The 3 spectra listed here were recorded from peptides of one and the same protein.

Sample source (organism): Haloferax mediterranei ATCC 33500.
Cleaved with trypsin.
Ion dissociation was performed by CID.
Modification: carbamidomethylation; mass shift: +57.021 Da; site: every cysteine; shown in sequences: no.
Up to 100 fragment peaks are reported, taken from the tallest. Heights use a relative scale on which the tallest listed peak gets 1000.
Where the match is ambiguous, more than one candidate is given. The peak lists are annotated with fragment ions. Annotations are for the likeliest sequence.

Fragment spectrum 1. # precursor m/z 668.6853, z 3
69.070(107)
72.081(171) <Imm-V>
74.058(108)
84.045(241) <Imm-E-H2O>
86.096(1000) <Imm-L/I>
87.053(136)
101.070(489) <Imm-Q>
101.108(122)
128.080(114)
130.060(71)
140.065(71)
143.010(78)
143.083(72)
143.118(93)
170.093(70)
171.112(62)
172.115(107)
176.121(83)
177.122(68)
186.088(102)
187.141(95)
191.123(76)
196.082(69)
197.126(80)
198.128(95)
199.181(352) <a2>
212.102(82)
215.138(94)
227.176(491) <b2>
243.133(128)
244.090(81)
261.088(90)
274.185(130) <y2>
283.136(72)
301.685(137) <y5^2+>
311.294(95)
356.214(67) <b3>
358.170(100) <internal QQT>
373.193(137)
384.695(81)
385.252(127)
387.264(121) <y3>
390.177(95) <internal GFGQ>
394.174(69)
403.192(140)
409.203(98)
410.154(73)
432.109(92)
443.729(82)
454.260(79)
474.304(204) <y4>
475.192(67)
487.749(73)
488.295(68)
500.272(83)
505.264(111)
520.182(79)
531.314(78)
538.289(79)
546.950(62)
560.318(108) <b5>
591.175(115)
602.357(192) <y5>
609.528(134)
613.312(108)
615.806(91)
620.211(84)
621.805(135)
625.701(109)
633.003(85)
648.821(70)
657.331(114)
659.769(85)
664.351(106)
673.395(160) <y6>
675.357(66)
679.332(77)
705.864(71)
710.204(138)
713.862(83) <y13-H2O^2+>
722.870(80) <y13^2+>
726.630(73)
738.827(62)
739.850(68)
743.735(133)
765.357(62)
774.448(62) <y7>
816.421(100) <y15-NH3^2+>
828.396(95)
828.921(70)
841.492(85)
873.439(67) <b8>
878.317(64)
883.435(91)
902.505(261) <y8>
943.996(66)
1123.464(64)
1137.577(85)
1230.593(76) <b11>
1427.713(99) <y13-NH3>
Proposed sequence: IIEGFGQQTQQTAQSLVR (99%)

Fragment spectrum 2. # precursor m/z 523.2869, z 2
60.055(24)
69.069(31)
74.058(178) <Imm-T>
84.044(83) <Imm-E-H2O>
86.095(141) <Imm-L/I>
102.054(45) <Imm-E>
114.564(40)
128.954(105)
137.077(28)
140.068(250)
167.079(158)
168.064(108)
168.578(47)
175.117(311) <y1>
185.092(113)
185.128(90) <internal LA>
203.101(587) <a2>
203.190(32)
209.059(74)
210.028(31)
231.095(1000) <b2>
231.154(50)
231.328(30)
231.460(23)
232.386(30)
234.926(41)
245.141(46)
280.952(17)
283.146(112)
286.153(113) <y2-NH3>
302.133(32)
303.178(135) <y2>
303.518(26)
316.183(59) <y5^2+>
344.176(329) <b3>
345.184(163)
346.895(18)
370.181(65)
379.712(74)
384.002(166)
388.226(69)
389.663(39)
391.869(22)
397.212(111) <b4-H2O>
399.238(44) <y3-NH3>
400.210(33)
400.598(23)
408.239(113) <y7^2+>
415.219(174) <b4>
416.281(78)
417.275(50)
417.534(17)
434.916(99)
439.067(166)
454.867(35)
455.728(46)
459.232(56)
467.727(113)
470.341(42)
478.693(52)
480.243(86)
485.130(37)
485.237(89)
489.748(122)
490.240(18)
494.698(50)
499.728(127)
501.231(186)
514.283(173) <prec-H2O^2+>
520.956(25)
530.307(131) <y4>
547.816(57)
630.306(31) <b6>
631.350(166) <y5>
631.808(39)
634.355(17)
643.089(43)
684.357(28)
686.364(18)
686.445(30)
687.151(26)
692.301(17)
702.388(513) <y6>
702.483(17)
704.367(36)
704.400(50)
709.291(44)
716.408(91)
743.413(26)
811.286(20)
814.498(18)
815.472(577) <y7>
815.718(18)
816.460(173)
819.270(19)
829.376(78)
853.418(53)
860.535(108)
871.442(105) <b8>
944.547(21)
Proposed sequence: TELATNLQR (99%)

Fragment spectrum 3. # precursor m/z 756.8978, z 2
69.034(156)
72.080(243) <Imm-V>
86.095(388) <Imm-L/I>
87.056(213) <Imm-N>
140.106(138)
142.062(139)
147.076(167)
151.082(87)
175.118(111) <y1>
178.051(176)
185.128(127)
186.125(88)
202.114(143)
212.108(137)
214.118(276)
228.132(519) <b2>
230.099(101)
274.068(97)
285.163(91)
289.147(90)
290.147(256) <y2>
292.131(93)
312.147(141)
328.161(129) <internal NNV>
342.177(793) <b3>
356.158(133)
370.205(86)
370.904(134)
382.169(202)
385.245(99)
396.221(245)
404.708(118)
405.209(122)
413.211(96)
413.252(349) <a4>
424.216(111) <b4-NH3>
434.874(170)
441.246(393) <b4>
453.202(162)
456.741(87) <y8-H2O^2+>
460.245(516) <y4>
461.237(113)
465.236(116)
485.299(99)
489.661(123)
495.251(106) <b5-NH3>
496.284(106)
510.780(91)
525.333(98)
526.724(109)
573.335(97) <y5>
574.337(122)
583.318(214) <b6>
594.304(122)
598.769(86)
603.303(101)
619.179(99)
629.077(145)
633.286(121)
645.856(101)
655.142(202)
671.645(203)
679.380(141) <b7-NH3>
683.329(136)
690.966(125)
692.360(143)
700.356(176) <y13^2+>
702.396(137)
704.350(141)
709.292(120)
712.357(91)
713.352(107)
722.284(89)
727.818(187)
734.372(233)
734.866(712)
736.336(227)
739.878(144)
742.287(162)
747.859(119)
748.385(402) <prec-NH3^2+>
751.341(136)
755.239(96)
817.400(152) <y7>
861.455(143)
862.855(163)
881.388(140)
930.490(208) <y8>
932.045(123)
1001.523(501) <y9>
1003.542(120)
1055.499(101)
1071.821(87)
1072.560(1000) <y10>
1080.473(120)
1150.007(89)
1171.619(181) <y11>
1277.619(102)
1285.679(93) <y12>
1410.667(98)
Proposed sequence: INNVAALDELGIDR (90%)

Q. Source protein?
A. AarF/ABC1/UbiB kinase family protein (ubiB, I3R6Y9).

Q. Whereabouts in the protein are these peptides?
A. INNVAALDELGIDR (245-258), TELATNLQR (259-267), IIEGFGQQTQQTAQSLVR (436-453).

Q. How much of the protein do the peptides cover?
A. 41 of its 558 residues (7%).